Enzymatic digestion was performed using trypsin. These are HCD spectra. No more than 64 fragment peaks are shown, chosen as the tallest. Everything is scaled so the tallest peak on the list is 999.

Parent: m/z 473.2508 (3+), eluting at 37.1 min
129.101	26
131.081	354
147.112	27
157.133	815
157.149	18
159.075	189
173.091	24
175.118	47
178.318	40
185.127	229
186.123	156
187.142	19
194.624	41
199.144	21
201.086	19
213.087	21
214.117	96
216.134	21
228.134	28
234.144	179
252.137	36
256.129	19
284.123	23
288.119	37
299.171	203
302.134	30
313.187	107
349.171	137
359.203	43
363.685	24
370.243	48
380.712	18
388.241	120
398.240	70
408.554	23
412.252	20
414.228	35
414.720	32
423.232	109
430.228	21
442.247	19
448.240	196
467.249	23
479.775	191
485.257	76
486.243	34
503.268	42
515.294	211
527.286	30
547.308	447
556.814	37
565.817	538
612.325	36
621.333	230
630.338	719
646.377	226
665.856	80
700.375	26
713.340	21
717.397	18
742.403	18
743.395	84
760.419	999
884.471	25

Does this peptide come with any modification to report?
Yes; deamidation on N10.

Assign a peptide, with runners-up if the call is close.
SAETALQTLN[Deamidated]GRR
Chance of being right: 99%

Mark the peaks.
131.08: a2
157.13: int AL-CO
159.08: b2
173.09: int TA
175.12: y1
185.13: int AL
194.62: y3++
201.09: int AE
252.14: y4++
284.12: int AET-H2O
288.12: b3
302.13: int AET
313.19: int ALQ
359.20: y6++
388.24: y3
414.23: y7-H2O++
414.72: y7-NH3++
423.23: y7++
467.25: precursor-H2O+++
479.78: y8++
485.26: y4-H2O
486.24: y4-NH3
503.27: y4
515.29: y9++
556.81: y10-H2O++
565.82: y10++
621.33: y11-H2O++
630.34: y11++
665.86: y12++
700.38: y6-NH3
717.40: y6

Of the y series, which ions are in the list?
y1, y3, y4, y6, y7, y8, y9, y10, y11 and y12.

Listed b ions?
b2 and b3.

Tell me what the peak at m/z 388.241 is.
m/z 388.241 corresponds to y3, i.e. the last 3 residues (GRR), charge 1+.